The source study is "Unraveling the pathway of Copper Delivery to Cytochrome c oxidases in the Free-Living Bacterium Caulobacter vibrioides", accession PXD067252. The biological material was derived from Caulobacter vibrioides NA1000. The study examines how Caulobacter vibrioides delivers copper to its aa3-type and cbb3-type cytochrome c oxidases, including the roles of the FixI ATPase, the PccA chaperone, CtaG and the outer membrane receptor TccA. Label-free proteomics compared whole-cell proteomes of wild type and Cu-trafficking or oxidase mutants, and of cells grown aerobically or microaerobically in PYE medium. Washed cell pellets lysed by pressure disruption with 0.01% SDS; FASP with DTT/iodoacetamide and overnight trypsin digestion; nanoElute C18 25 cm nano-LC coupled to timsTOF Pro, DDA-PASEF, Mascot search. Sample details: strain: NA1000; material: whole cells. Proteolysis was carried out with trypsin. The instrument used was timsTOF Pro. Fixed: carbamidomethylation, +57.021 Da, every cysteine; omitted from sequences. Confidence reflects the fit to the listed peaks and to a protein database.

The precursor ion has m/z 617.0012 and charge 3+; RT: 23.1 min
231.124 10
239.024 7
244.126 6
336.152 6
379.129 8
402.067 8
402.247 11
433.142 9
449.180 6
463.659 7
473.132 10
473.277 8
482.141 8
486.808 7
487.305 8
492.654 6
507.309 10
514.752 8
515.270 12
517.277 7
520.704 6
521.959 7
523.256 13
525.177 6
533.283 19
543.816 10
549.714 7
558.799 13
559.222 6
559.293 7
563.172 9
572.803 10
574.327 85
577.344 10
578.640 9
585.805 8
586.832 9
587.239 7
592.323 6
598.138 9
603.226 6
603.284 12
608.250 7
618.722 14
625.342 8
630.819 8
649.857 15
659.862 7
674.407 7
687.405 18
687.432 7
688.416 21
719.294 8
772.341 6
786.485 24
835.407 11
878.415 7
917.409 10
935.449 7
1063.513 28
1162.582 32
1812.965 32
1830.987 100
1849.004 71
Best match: EVGKHPDDGKVITAGLGR
Conf.: good
Molecular formula: C79H133N25O26
Calculated mass: 1847.9854 Da
Mass error: -1.9 ppm
Protein match: DNA topoisomerase 1 (topA, A0A0H3CA12)
Protein's organism: Caulobacter vibrioides
Labelled peaks: y4 402.247, y5 473.277, y6 574.327, y7 687.405, y8 786.485, y11++ 543.816, y13++ 649.857, y15+++ 521.959, b8 878.415, b10 1063.513, b11 1162.582, y12-H2O++ 592.323, b5-H2O 533.283, b9-H2O 917.409, b10-H2O++ 523.256